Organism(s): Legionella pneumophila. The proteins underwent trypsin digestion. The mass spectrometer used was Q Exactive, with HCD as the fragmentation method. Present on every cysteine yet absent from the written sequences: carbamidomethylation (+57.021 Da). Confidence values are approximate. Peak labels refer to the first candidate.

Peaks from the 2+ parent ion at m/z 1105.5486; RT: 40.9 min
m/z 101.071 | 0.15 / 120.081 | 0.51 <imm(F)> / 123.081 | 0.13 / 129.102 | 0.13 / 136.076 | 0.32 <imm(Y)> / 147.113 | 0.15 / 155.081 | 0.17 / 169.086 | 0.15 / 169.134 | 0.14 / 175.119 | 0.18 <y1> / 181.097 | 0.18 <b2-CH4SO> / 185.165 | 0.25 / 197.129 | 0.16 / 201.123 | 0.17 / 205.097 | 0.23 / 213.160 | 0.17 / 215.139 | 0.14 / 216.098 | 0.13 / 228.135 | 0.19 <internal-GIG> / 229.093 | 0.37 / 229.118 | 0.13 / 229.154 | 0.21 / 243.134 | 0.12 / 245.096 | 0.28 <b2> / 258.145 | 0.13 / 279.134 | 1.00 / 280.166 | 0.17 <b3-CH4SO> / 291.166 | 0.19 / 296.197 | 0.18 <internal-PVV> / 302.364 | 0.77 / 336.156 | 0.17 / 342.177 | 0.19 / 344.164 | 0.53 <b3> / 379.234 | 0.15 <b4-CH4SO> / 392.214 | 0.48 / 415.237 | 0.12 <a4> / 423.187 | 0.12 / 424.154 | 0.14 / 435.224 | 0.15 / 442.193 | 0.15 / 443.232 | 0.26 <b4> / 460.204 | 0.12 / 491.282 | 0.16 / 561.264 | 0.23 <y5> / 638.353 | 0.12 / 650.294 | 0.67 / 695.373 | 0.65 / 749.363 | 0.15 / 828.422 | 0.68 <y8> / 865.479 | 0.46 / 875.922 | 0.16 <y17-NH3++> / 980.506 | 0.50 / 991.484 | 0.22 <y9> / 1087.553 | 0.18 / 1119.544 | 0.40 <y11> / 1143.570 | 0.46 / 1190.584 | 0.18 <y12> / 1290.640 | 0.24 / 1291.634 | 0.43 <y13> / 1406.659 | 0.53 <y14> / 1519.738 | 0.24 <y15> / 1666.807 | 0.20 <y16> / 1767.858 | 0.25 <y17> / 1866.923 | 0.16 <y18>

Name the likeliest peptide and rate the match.
- M[+15.9949]PVVTFIDTAGAYPGIGAEER 0.99